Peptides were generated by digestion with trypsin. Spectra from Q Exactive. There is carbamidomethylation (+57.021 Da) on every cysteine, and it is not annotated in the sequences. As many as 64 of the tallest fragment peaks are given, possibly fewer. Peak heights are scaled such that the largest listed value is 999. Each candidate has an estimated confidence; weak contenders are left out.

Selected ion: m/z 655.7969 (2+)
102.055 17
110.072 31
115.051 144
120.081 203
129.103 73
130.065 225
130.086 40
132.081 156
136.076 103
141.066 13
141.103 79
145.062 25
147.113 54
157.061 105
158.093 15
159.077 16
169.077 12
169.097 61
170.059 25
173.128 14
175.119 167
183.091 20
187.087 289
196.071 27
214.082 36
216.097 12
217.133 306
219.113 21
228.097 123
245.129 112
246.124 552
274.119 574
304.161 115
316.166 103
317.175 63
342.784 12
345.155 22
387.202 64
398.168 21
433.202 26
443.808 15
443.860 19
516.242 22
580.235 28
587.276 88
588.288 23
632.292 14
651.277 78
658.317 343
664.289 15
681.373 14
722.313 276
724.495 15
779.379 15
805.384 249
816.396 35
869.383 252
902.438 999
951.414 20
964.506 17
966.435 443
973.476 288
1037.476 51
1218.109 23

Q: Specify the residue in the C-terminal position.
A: Arginine (R)

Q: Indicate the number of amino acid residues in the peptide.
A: Length: 11 residues.

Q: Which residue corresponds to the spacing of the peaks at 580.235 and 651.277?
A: The spacing of 71.042 matches alanine (A), whose residue mass is 71.037.

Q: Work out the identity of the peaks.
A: 175.119: y1 | 304.161: y2 | 433.202: y3 | 580.235: y4 | 651.277: y5 | 722.313: y6 | 869.383: y7 | 966.435: y8 | 1037.476: y9 | 274.119: b2 | 345.155: b3 | 158.093: y1-NH3 | 516.242: y4-CH4SO | 587.276: y5-CH4SO | 658.317: y6-CH4SO | 805.384: y7-CH4SO | 902.438: y8-CH4SO | 973.476: y9-CH4SO | 246.124: a2 | 316.166: int(APF) | 387.202: int(APFA) | 102.055: immonium E | 120.081: immonium F

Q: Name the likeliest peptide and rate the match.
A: SWAPFAAM[Oxidation]EER
Est. probability: 0.99

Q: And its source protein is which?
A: Knotted carbamoyltransferase YgeW (ygeW, A0A0B7GWW4, Treponema phagedenis), residues 270 to 280.

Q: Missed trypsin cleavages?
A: Zero.

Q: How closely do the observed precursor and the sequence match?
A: A theoretical m/z of 655.7953 puts the error at +2.4 ppm.

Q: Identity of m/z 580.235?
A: The peak at m/z 580.235 comes from y4, that is, the last 4 residues (MEER), charge 1+.